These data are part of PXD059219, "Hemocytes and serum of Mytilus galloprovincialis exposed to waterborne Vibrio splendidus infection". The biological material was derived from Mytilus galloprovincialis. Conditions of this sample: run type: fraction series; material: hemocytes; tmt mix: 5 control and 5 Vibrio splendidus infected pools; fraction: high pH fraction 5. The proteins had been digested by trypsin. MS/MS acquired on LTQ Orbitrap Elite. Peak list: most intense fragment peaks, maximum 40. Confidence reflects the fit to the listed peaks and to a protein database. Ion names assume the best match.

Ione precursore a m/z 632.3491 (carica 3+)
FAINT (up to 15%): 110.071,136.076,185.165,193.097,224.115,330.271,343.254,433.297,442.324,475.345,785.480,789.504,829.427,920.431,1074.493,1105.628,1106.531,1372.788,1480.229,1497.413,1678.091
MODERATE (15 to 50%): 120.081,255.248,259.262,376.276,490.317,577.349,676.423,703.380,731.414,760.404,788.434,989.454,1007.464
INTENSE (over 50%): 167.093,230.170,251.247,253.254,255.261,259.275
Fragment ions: y1+ +K[TMT6plex] at 376.276, y2+ +G at 433.297, y3+ +G at 490.317, y4+ +S at 577.349, y5+ +V at 676.423, y6+ +I at 789.504, b5+ at 703.380, b6+ +G at 760.404, b7+ +C[Carbamidomethyl] at 920.431, b8+ +S at 1007.464, b9+ +V at 1106.531, b8-H2O+ at 989.454, whole tag at 230.170
Ranked matches:
* [TMT6plex]-SISDAGC[Carbamidomethyl]SVIVSGGK[TMT6plex] (high)
Monoisotopic mass: 1894.0236 Da | Share of listed intensity explained: 31% | Bond coverage: 10 of 14 | Protein: T-complex protein 1 subunit theta (MGAL_10B079740, A0A8B6CDY5) | Protein positions: 282-296 | Organism: Mytilus galloprovincialis | Observed mass: 1894.025 Da | Stretches of unproven order: S1-A5